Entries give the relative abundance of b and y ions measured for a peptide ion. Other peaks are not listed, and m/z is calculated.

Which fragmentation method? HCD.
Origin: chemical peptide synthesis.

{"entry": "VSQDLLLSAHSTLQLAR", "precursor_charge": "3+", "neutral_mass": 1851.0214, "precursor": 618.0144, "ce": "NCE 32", "data": [
  {"m_z": 175.119, "intensity": 17, "annotation": "y1"},
  {"m_z": 187.108, "intensity": 43, "annotation": "b2"},
  {"m_z": 246.156, "intensity": 9, "annotation": "y2"},
  {"m_z": 315.166, "intensity": 2, "annotation": "b3"},
  {"m_z": 359.240, "intensity": 11, "annotation": "y3"},
  {"m_z": 430.193, "intensity": 6, "annotation": "b4"},
  {"m_z": 463.264, "intensity": 48, "annotation": "y8 2+"},
  {"m_z": 487.299, "intensity": 16, "annotation": "y4"},
  {"m_z": 498.783, "intensity": 13, "annotation": "y9 2+"},
  {"m_z": 542.299, "intensity": 55, "annotation": "y10 2+"},
  {"m_z": 598.841, "intensity": 99, "annotation": "y11 2+"},
  {"m_z": 600.383, "intensity": 12, "annotation": "y5"},
  {"m_z": 655.383, "intensity": 89, "annotation": "y12 2+"},
  {"m_z": 701.430, "intensity": 30, "annotation": "y6"},
  {"m_z": 711.925, "intensity": 48, "annotation": "y13 2+"},
  {"m_z": 769.438, "intensity": 93, "annotation": "y14 2+"},
  {"m_z": 769.445, "intensity": 93, "annotation": "b7"},
  {"m_z": 788.462, "intensity": 92, "annotation": "y7"},
  {"m_z": 833.468, "intensity": 26, "annotation": "y15 2+"},
  {"m_z": 876.984, "intensity": 66, "annotation": "y16 2+"},
  {"m_z": 925.521, "intensity": 76, "annotation": "y8"},
  {"m_z": 927.515, "intensity": 5, "annotation": "b9"},
  {"m_z": 996.559, "intensity": 46, "annotation": "y9"},
  {"m_z": 1083.591, "intensity": 100, "annotation": "y10"},
  {"m_z": 1196.675, "intensity": 56, "annotation": "y11"},
  {"m_z": 1309.759, "intensity": 17, "annotation": "y12"}
]}

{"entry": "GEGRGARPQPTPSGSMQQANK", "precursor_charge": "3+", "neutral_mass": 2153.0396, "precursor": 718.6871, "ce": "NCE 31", "data": [
  {"m_z": 147.113, "intensity": 3, "annotation": "y1"},
  {"m_z": 261.156, "intensity": 6, "annotation": "y2"},
  {"m_z": 332.193, "intensity": 3, "annotation": "y3"},
  {"m_z": 460.251, "intensity": 1, "annotation": "y4"},
  {"m_z": 524.248, "intensity": 1, "annotation": "y10 2+"},
  {"m_z": 674.839, "intensity": 1, "annotation": "b14 2+"},
  {"m_z": 719.350, "intensity": 100, "annotation": "y6"},
  {"m_z": 783.876, "intensity": 9, "annotation": "b16 2+"},
  {"m_z": 847.905, "intensity": 10, "annotation": "b17 2+"},
  {"m_z": 877.934, "intensity": 1, "annotation": "y17 2+"},
  {"m_z": 911.934, "intensity": 9, "annotation": "b18 2+"},
  {"m_z": 947.453, "intensity": 9, "annotation": "b19 2+"},
  {"m_z": 1004.474, "intensity": 5, "annotation": "b20 2+"},
  {"m_z": 1047.489, "intensity": 2, "annotation": "y10"}
]}

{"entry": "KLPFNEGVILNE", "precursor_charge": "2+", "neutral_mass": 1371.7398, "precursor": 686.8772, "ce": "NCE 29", "data": [
  {"m_z": 148.060, "intensity": 21, "annotation": "y1"},
  {"m_z": 242.186, "intensity": 19, "annotation": "b2"},
  {"m_z": 262.103, "intensity": 100, "annotation": "y2"},
  {"m_z": 339.239, "intensity": 1, "annotation": "b3"},
  {"m_z": 365.200, "intensity": 1, "annotation": "b6 2+"},
  {"m_z": 375.187, "intensity": 26, "annotation": "y3"},
  {"m_z": 393.711, "intensity": 5, "annotation": "b7 2+"},
  {"m_z": 443.245, "intensity": 13, "annotation": "b8 2+"},
  {"m_z": 486.307, "intensity": 3, "annotation": "b4"},
  {"m_z": 488.271, "intensity": 5, "annotation": "y4"},
  {"m_z": 499.787, "intensity": 12, "annotation": "b9 2+"},
  {"m_z": 556.329, "intensity": 5, "annotation": "b10 2+"},
  {"m_z": 600.350, "intensity": 2, "annotation": "b5"},
  {"m_z": 613.351, "intensity": 2, "annotation": "b11 2+"},
  {"m_z": 729.393, "intensity": 6, "annotation": "b6"},
  {"m_z": 773.404, "intensity": 1, "annotation": "y7"},
  {"m_z": 786.414, "intensity": 7, "annotation": "b7"},
  {"m_z": 885.483, "intensity": 59, "annotation": "b8"},
  {"m_z": 887.447, "intensity": 1, "annotation": "y8"},
  {"m_z": 998.567, "intensity": 70, "annotation": "b9"},
  {"m_z": 1111.651, "intensity": 34, "annotation": "b10"},
  {"m_z": 1131.568, "intensity": 6, "annotation": "y10"},
  {"m_z": 1225.694, "intensity": 3, "annotation": "b11"}
]}

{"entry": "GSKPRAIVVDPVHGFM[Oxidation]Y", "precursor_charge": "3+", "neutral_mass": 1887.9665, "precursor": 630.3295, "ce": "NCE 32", "data": [
  {"m_z": 137.081, "intensity": 5, "annotation": "b3 2+"},
  {"m_z": 145.061, "intensity": 12, "annotation": "b2"},
  {"m_z": 182.081, "intensity": 99, "annotation": "y1"},
  {"m_z": 263.658, "intensity": 4, "annotation": "b5 2+"},
  {"m_z": 273.156, "intensity": 3, "annotation": "b3"},
  {"m_z": 299.177, "intensity": 14, "annotation": "b6 2+"},
  {"m_z": 329.117, "intensity": 32, "annotation": "y2"},
  {"m_z": 355.719, "intensity": 51, "annotation": "b7 2+"},
  {"m_z": 405.253, "intensity": 92, "annotation": "b8 2+"},
  {"m_z": 433.697, "intensity": 19, "annotation": "y7 2+"},
  {"m_z": 454.787, "intensity": 35, "annotation": "b9 2+"},
  {"m_z": 476.185, "intensity": 5, "annotation": "y3"},
  {"m_z": 512.301, "intensity": 100, "annotation": "b10 2+"},
  {"m_z": 526.310, "intensity": 4, "annotation": "b5"},
  {"m_z": 533.206, "intensity": 5, "annotation": "y4"},
  {"m_z": 560.827, "intensity": 10, "annotation": "b11 2+"},
  {"m_z": 597.347, "intensity": 15, "annotation": "b6"},
  {"m_z": 610.362, "intensity": 12, "annotation": "b12 2+"},
  {"m_z": 670.265, "intensity": 56, "annotation": "y5"},
  {"m_z": 678.891, "intensity": 18, "annotation": "b13 2+"},
  {"m_z": 707.402, "intensity": 39, "annotation": "b14 2+"},
  {"m_z": 710.431, "intensity": 67, "annotation": "b7"},
  {"m_z": 769.334, "intensity": 8, "annotation": "y6"},
  {"m_z": 780.936, "intensity": 32, "annotation": "b15 2+"},
  {"m_z": 808.916, "intensity": 49, "annotation": "y14 2+"},
  {"m_z": 854.454, "intensity": 33, "annotation": "b16 2+"},
  {"m_z": 866.387, "intensity": 94, "annotation": "y7"},
  {"m_z": 872.964, "intensity": 7, "annotation": "y15 2+"},
  {"m_z": 908.568, "intensity": 16, "annotation": "b9"},
  {"m_z": 981.413, "intensity": 41, "annotation": "y8"},
  {"m_z": 1023.595, "intensity": 60, "annotation": "b10"},
  {"m_z": 1080.482, "intensity": 25, "annotation": "y9"},
  {"m_z": 1179.550, "intensity": 5, "annotation": "y10"},
  {"m_z": 1219.716, "intensity": 19, "annotation": "b12"}
]}

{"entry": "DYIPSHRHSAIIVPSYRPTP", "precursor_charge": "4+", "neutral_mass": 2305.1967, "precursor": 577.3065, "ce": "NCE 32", "data": [
  {"m_z": 116.071, "intensity": 38, "annotation": "y1"},
  {"m_z": 217.118, "intensity": 2, "annotation": "y2"},
  {"m_z": 279.098, "intensity": 36, "annotation": "b2"},
  {"m_z": 314.171, "intensity": 3, "annotation": "y3"},
  {"m_z": 360.687, "intensity": 1, "annotation": "y6 2+"},
  {"m_z": 392.182, "intensity": 10, "annotation": "b3"},
  {"m_z": 409.214, "intensity": 60, "annotation": "y7 2+"},
  {"m_z": 470.272, "intensity": 3, "annotation": "y4"},
  {"m_z": 503.746, "intensity": 2, "annotation": "b8 2+"},
  {"m_z": 547.262, "intensity": 6, "annotation": "b9 2+"},
  {"m_z": 577.653, "intensity": 14, "annotation": "y15 3+"},
  {"m_z": 582.781, "intensity": 46, "annotation": "b10 2+"},
  {"m_z": 633.336, "intensity": 14, "annotation": "y5"},
  {"m_z": 639.323, "intensity": 100, "annotation": "b11 2+"},
  {"m_z": 695.865, "intensity": 67, "annotation": "b12 2+"},
  {"m_z": 697.369, "intensity": 7, "annotation": "b18 3+"},
  {"m_z": 720.367, "intensity": 34, "annotation": "y6"},
  {"m_z": 745.399, "intensity": 14, "annotation": "b13 2+"},
  {"m_z": 817.420, "intensity": 72, "annotation": "y7"}
]}

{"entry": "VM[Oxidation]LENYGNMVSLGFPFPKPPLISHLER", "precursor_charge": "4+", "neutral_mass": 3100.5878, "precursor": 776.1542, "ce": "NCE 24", "data": [
  {"m_z": 175.119, "intensity": 12, "annotation": "y1"},
  {"m_z": 247.111, "intensity": 21, "annotation": "b2"},
  {"m_z": 360.195, "intensity": 7, "annotation": "b3"},
  {"m_z": 489.238, "intensity": 8, "annotation": "b4"},
  {"m_z": 510.965, "intensity": 16, "annotation": "y13 3+"},
  {"m_z": 531.309, "intensity": 12, "annotation": "y9 2+"},
  {"m_z": 559.987, "intensity": 5, "annotation": "y14 3+"},
  {"m_z": 603.281, "intensity": 6, "annotation": "b5"},
  {"m_z": 616.689, "intensity": 6, "annotation": "y16 3+"},
  {"m_z": 641.337, "intensity": 6, "annotation": "y5"},
  {"m_z": 643.883, "intensity": 19, "annotation": "y11 2+"},
  {"m_z": 645.700, "intensity": 12, "annotation": "y17 3+"},
  {"m_z": 678.723, "intensity": 5, "annotation": "y18 3+"},
  {"m_z": 717.417, "intensity": 6, "annotation": "y12 2+"},
  {"m_z": 722.403, "intensity": 5, "annotation": "y19 3+"},
  {"m_z": 760.417, "intensity": 11, "annotation": "y20 3+"},
  {"m_z": 765.943, "intensity": 100, "annotation": "y13 2+"},
  {"m_z": 779.424, "intensity": 7, "annotation": "y21 3+"},
  {"m_z": 833.779, "intensity": 6, "annotation": "y22 3+"},
  {"m_z": 839.477, "intensity": 22, "annotation": "y14 2+"},
  {"m_z": 867.988, "intensity": 73, "annotation": "y15 2+"},
  {"m_z": 924.530, "intensity": 16, "annotation": "y16 2+"},
  {"m_z": 937.408, "intensity": 21, "annotation": "b8"},
  {"m_z": 952.502, "intensity": 16, "annotation": "y25 3+"},
  {"m_z": 968.046, "intensity": 77, "annotation": "y17 2+"},
  {"m_z": 1017.580, "intensity": 19, "annotation": "y18 2+"},
  {"m_z": 1068.449, "intensity": 15, "annotation": "b9"}
]}

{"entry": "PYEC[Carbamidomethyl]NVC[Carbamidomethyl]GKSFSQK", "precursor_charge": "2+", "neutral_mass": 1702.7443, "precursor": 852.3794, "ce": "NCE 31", "data": [
  {"m_z": 147.113, "intensity": 18, "annotation": "y1"},
  {"m_z": 261.123, "intensity": 73, "annotation": "b2"},
  {"m_z": 275.171, "intensity": 16, "annotation": "y2"},
  {"m_z": 362.203, "intensity": 39, "annotation": "y3"},
  {"m_z": 390.166, "intensity": 64, "annotation": "b3"},
  {"m_z": 509.272, "intensity": 20, "annotation": "y4"},
  {"m_z": 550.197, "intensity": 26, "annotation": "b4"},
  {"m_z": 596.304, "intensity": 64, "annotation": "y5"},
  {"m_z": 657.800, "intensity": 23, "annotation": "y11 2+"},
  {"m_z": 664.240, "intensity": 29, "annotation": "b5"},
  {"m_z": 722.321, "intensity": 53, "annotation": "y12 2+"},
  {"m_z": 724.399, "intensity": 10, "annotation": "y6"},
  {"m_z": 763.308, "intensity": 43, "annotation": "b6"},
  {"m_z": 779.327, "intensity": 4, "annotation": "b13 2+"},
  {"m_z": 781.420, "intensity": 48, "annotation": "y7"},
  {"m_z": 803.853, "intensity": 52, "annotation": "y13 2+"},
  {"m_z": 941.451, "intensity": 100, "annotation": "y8"},
  {"m_z": 1040.519, "intensity": 34, "annotation": "y9"},
  {"m_z": 1108.455, "intensity": 12, "annotation": "b9"},
  {"m_z": 1154.562, "intensity": 32, "annotation": "y10"},
  {"m_z": 1195.487, "intensity": 5, "annotation": "b10"},
  {"m_z": 1314.593, "intensity": 41, "annotation": "y11"},
  {"m_z": 1342.555, "intensity": 3, "annotation": "b11"},
  {"m_z": 1429.588, "intensity": 9, "annotation": "b12"},
  {"m_z": 1443.635, "intensity": 30, "annotation": "y12"},
  {"m_z": 1606.699, "intensity": 5, "annotation": "y13"}
]}

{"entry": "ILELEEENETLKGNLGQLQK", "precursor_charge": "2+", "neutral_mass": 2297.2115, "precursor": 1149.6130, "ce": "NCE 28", "data": [
  {"m_z": 227.175, "intensity": 25, "annotation": "b2"},
  {"m_z": 275.171, "intensity": 22, "annotation": "y2"},
  {"m_z": 356.218, "intensity": 54, "annotation": "b3"},
  {"m_z": 388.255, "intensity": 33, "annotation": "y3"},
  {"m_z": 469.302, "intensity": 22, "annotation": "b4"},
  {"m_z": 573.336, "intensity": 44, "annotation": "y5"},
  {"m_z": 598.345, "intensity": 22, "annotation": "b5"},
  {"m_z": 856.430, "intensity": 27, "annotation": "b7"},
  {"m_z": 857.484, "intensity": 100, "annotation": "y8"},
  {"m_z": 915.466, "intensity": 26, "annotation": "y16 2+"},
  {"m_z": 972.008, "intensity": 42, "annotation": "y17 2+"},
  {"m_z": 985.579, "intensity": 52, "annotation": "y9"},
  {"m_z": 1012.531, "intensity": 32, "annotation": "b18 2+"},
  {"m_z": 1036.529, "intensity": 66, "annotation": "y18 2+"},
  {"m_z": 1093.071, "intensity": 25, "annotation": "y19 2+"},
  {"m_z": 1099.515, "intensity": 36, "annotation": "b9"},
  {"m_z": 1199.711, "intensity": 39, "annotation": "y11"},
  {"m_z": 1328.753, "intensity": 26, "annotation": "y12"},
  {"m_z": 1442.796, "intensity": 25, "annotation": "y13"}
]}

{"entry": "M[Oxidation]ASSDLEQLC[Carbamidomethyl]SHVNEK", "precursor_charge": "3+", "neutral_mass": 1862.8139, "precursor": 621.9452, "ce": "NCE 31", "data": [
  {"m_z": 147.113, "intensity": 59, "annotation": "y1"},
  {"m_z": 219.080, "intensity": 100, "annotation": "b2"},
  {"m_z": 276.155, "intensity": 24, "annotation": "y2"},
  {"m_z": 306.112, "intensity": 10, "annotation": "b3"},
  {"m_z": 357.182, "intensity": 10, "annotation": "y6 2+"},
  {"m_z": 390.198, "intensity": 69, "annotation": "y3"},
  {"m_z": 437.198, "intensity": 20, "annotation": "y7 2+"},
  {"m_z": 489.267, "intensity": 28, "annotation": "y4"},
  {"m_z": 508.171, "intensity": 12, "annotation": "b5"},
  {"m_z": 557.769, "intensity": 9, "annotation": "y9 2+"},
  {"m_z": 626.326, "intensity": 33, "annotation": "y5"},
  {"m_z": 713.358, "intensity": 59, "annotation": "y6"},
  {"m_z": 823.378, "intensity": 26, "annotation": "y14 2+"},
  {"m_z": 858.896, "intensity": 10, "annotation": "y15 2+"},
  {"m_z": 873.388, "intensity": 90, "annotation": "y7"},
  {"m_z": 986.472, "intensity": 56, "annotation": "y8"},
  {"m_z": 1114.531, "intensity": 29, "annotation": "y9"},
  {"m_z": 1243.574, "intensity": 19, "annotation": "y10"}
]}

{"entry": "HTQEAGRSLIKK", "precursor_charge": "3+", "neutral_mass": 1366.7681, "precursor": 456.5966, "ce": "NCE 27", "data": [
  {"m_z": 147.113, "intensity": 64, "annotation": "y1"},
  {"m_z": 239.114, "intensity": 25, "annotation": "b2"},
  {"m_z": 490.749, "intensity": 23, "annotation": "b9 2+"},
  {"m_z": 496.215, "intensity": 17, "annotation": "b4"},
  {"m_z": 547.291, "intensity": 61, "annotation": "b10 2+"},
  {"m_z": 565.338, "intensity": 40, "annotation": "y10 2+"},
  {"m_z": 611.339, "intensity": 100, "annotation": "b11 2+"},
  {"m_z": 615.862, "intensity": 70, "annotation": "y11 2+"}
]}

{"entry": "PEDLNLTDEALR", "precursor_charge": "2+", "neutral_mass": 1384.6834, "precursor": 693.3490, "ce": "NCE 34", "data": [
  {"m_z": 175.119, "intensity": 35, "annotation": "y1"},
  {"m_z": 227.103, "intensity": 41, "annotation": "b2"},
  {"m_z": 288.203, "intensity": 5, "annotation": "y2"},
  {"m_z": 342.130, "intensity": 100, "annotation": "b3"},
  {"m_z": 359.240, "intensity": 13, "annotation": "y3"},
  {"m_z": 455.214, "intensity": 17, "annotation": "b4"},
  {"m_z": 488.283, "intensity": 34, "annotation": "y4"},
  {"m_z": 569.257, "intensity": 11, "annotation": "b5"},
  {"m_z": 603.310, "intensity": 15, "annotation": "y5"},
  {"m_z": 682.341, "intensity": 6, "annotation": "b6"},
  {"m_z": 704.357, "intensity": 56, "annotation": "y6"},
  {"m_z": 783.388, "intensity": 2, "annotation": "b7"},
  {"m_z": 817.441, "intensity": 35, "annotation": "y7"},
  {"m_z": 898.415, "intensity": 3, "annotation": "b8"},
  {"m_z": 931.484, "intensity": 51, "annotation": "y8"},
  {"m_z": 1044.568, "intensity": 20, "annotation": "y9"},
  {"m_z": 1159.595, "intensity": 43, "annotation": "y10"},
  {"m_z": 1288.638, "intensity": 24, "annotation": "y11"}
]}

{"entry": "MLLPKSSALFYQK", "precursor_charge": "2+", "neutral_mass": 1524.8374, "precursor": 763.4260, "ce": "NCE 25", "data": [
  {"m_z": 147.113, "intensity": 8, "annotation": "y1"},
  {"m_z": 245.132, "intensity": 62, "annotation": "b2"},
  {"m_z": 275.171, "intensity": 7, "annotation": "y2"},
  {"m_z": 358.216, "intensity": 16, "annotation": "b3"},
  {"m_z": 438.235, "intensity": 9, "annotation": "y3"},
  {"m_z": 536.295, "intensity": 6, "annotation": "y9 2+"},
  {"m_z": 544.812, "intensity": 2, "annotation": "b10 2+"},
  {"m_z": 584.822, "intensity": 100, "annotation": "y10 2+"},
  {"m_z": 641.364, "intensity": 56, "annotation": "y11 2+"},
  {"m_z": 697.906, "intensity": 3, "annotation": "y12 2+"},
  {"m_z": 856.456, "intensity": 6, "annotation": "y7"},
  {"m_z": 941.549, "intensity": 5, "annotation": "b9"},
  {"m_z": 943.488, "intensity": 14, "annotation": "y8"},
  {"m_z": 1071.583, "intensity": 5, "annotation": "y9"},
  {"m_z": 1088.617, "intensity": 7, "annotation": "b10"},
  {"m_z": 1168.636, "intensity": 76, "annotation": "y10"},
  {"m_z": 1251.681, "intensity": 5, "annotation": "b11"},
  {"m_z": 1281.720, "intensity": 6, "annotation": "y11"},
  {"m_z": 1379.739, "intensity": 4, "annotation": "b12"},
  {"m_z": 1394.804, "intensity": 3, "annotation": "y12"}
]}